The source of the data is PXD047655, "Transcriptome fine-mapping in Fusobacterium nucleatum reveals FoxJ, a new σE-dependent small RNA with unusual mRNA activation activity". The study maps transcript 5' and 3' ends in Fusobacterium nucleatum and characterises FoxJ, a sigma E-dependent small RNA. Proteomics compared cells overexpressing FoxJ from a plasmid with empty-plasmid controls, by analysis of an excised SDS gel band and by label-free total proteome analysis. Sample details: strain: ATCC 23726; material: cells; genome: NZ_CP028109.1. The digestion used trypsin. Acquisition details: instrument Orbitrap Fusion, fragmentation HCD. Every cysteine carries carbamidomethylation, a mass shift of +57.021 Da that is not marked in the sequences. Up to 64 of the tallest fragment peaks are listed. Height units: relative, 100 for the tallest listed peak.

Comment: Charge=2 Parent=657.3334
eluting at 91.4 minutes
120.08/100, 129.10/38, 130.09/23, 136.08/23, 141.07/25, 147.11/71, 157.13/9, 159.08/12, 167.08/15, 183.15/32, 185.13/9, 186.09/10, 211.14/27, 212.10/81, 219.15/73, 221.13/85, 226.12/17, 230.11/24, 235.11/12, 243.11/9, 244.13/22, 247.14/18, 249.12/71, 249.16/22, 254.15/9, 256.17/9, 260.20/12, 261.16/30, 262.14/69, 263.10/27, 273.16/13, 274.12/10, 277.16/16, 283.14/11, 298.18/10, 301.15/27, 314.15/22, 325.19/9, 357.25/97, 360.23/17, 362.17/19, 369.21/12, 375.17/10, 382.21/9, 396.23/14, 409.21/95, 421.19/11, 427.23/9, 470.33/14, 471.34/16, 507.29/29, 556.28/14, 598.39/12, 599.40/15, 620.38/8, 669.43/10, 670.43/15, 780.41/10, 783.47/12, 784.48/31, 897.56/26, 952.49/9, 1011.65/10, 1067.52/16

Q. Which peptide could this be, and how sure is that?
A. VFDATCIFVNK 99%

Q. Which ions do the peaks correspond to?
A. {"120.08": "imm. F", "129.10": "y1-H2O", "130.09": "y1-NH3", "147.11": "y1", "219.15": "a2", "244.13": "y2-NH3", "247.14": "b2", "261.16": "y2", "360.23": "y3", "362.17": "b3", "375.17": "int(TCI)", "421.19": "int(CIF)", "507.29": "y4", "620.38": "y5", "780.41": "y6", "952.49": "y8", "1067.52": "y9"}